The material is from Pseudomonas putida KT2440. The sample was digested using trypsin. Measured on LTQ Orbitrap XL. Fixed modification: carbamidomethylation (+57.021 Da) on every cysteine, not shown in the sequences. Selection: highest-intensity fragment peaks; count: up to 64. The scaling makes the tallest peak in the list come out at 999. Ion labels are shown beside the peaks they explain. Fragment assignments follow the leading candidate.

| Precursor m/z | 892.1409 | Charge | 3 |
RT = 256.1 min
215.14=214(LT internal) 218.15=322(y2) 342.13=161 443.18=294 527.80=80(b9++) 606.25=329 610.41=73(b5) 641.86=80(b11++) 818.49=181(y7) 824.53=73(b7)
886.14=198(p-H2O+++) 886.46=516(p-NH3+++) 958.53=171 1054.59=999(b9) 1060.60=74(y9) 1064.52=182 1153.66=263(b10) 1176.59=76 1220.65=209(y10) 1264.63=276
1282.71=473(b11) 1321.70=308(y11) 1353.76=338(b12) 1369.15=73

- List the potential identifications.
  RLVQLTLDDVEATCELMDKLLAK (90%)

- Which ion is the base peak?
  The annotation at m/z 1054.59 is b9, which stands for the first 9 residues (RLVQLTLDD), charge 1+.

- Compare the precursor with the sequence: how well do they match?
  The deviation from the calculated m/z of 892.1433 is -2.7 ppm.